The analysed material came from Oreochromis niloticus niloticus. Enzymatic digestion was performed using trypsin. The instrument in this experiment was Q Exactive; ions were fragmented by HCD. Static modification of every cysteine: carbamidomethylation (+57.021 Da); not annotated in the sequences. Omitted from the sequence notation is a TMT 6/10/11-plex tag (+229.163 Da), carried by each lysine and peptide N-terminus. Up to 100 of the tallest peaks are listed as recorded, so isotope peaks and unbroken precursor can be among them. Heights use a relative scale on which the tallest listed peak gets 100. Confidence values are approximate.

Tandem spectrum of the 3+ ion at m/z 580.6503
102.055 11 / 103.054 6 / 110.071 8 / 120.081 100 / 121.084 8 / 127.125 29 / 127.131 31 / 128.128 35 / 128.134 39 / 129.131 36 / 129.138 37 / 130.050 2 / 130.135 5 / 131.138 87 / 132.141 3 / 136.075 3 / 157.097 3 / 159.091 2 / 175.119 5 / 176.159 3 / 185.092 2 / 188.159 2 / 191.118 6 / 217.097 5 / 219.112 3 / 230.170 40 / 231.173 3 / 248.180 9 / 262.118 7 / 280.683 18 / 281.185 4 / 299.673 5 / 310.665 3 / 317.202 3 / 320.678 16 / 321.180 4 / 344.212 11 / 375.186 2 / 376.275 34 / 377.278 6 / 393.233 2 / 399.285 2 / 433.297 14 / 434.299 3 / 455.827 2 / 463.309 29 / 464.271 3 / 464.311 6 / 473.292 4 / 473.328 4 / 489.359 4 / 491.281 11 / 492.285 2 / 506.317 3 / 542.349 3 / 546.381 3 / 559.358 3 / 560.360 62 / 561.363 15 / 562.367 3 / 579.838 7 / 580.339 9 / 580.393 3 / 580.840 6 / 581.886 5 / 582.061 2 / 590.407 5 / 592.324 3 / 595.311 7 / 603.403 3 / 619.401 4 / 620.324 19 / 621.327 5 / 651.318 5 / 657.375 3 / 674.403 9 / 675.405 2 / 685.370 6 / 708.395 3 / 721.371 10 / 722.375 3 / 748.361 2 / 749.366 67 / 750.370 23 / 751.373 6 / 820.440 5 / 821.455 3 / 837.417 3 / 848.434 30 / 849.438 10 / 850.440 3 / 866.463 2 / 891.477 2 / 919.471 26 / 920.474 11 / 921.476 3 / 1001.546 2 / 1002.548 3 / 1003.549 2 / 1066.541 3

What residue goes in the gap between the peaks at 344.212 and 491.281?
A residue mass of 147.068, that of phenylalanine (F), matches the observed gap of 147.069.

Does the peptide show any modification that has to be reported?
Nope.

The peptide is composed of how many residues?
The peptide has 11 residues.

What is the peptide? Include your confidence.
1. NFEEVAFNPSK, probability 0.99

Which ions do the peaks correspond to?
mz,ion
102.055,Imm-E
120.081,Imm-F
121.084,Imm-F iso1
127.125,tag reporter
127.131,tag reporter
128.128,tag reporter
128.134,tag reporter
129.131,tag reporter
129.138,tag reporter
130.135,tag reporter
131.138,tag reporter
132.141,tag reporter iso1
157.097,PS-CO internal
185.092,PS internal
191.118,AF-CO internal
219.112,AF internal
230.170,tag ion
231.173,tag ion iso1
262.118,FN internal
280.683,y3++
281.185,y3++ iso1
344.212,b1+
376.275,y1+
377.278,y1+ iso1
463.309,y2+
464.311,y2+ iso1
491.281,b2+
492.285,b2+ iso1
542.349,y3-H2O+
560.360,y3+
561.363,y3+ iso1
562.367,y3+ iso2
592.324,a3+
620.324,b3+
621.327,b3+ iso1
657.375,y4-NH3+
674.403,y4+
675.405,y4+ iso1
721.371,a4+
722.375,a4+ iso1
749.366,b4+
750.370,b4+ iso1
751.373,b4+ iso2
820.440,a5+
848.434,b5+
849.438,b5+ iso1
850.440,b5+ iso2
891.477,a6+
919.471,b6+
920.474,b6+ iso1
921.476,b6+ iso2
1066.541,b7+

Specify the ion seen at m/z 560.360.
m/z 560.360 is assigned as y3+, that is, the last 3 residues (PSK), charge 1+.